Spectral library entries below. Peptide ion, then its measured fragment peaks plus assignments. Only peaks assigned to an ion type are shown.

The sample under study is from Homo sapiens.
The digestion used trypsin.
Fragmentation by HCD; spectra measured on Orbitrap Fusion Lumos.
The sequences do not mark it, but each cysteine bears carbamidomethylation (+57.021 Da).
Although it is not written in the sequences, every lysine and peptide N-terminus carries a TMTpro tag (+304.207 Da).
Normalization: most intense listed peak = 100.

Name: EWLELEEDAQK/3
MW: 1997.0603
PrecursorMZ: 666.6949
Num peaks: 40
159.092 2 imm W
215.139 9 int. LE-CO
227.066 3 int. ED-H2O
241.082 7 int. EE-H2O
243.134 13 int. LE
245.077 3 int. ED
259.093 3 int. EE
281.680 6 y2-NH3++
290.193 2 y2++
305.215 7 tag ion
354.166 2 int. ELE-H2O
356.109 9 int. EED-H2O
372.177 3 int. ELE
374.120 3 int. EED
406.263 2 a1
434.258 17 b1
451.321 62 y1
487.204 3 int. LEED
561.369 4 y2-H2O
562.353 18 y2-NH3
579.380 26 y2
592.343 4 a2
620.337 35 b2
633.391 3 y3-NH3
650.417 17 y3
705.426 4 a3
733.421 38 b3
748.418 3 y4-NH3
765.444 15 y4
834.469 7 a4
862.464 100 b4
876.476 4 y5-H2O
877.464 2 y5-NH3
894.486 8 y5
947.553 3 a5
975.548 22 b5
1023.529 3 y6
1104.590 11 b6
1233.633 2 b7
1348.660 4 b8
Confidence in the match: 99%